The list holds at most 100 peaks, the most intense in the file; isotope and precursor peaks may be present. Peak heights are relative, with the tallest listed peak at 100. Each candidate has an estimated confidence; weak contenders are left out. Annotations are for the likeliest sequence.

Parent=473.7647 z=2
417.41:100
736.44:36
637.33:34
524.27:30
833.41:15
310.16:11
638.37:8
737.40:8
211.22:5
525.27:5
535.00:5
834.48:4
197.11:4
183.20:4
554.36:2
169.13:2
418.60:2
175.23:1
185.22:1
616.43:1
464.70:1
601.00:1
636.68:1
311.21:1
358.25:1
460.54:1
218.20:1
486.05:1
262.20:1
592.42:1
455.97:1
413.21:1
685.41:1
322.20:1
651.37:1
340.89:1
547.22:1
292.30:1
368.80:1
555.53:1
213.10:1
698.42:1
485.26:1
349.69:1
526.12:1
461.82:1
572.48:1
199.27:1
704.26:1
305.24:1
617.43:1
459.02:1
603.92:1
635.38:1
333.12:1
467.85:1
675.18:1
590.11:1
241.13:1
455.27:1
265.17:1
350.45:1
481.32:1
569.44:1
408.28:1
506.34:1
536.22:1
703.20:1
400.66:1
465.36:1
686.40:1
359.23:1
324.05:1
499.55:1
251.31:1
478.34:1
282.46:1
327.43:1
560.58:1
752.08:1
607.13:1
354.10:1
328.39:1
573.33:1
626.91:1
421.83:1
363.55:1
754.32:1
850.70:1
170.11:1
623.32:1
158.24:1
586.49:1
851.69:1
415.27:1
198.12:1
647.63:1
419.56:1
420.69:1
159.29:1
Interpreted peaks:
  524.27 y4
  637.33 y5
  736.44 y6
  833.41 y7
  417.41 y7^2
  211.22 b2
  310.16 b3
  554.36 b5
  183.20 a2
  525.27 y4 13C
  555.53 b5 13C
  638.37 y5 13C
  737.40 y6 13C
  834.48 y7 13C
Ranked matches:
1. IPVIMMSR | 99%
Modifications: none; Formula: C41H75N11O10S2; Theoretical neutral mass: 945.5140 Da; Precursor error: +0.9 ppm; Matched intensity: 82%; Neutral mass: 945.515 Da; Residues whose order the peaks leave open: M6-R8

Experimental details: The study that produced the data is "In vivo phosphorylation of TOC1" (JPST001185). Sample from Arabidopsis thaliana. The study maps in vivo phosphorylation sites of the Arabidopsis clock protein TOC1. A Myc-tagged N-terminal portion of TOC1, wild type or a mutant (S194A, S201A, T204A), was expressed in tobacco leaves, immunoprecipitated, separated by SDS-PAGE, and gel bands were analysed by mass spectrometry. Recorded for this sample: material: leaf; extract: anti-Myc immunoprecipitate, SDS-PAGE gel band. Digestion enzyme: trypsin. Tandem mass spectra were obtained on LTQ Orbitrap. Low-resolution MS/MS; allow 0.5 m/z on fragment masses.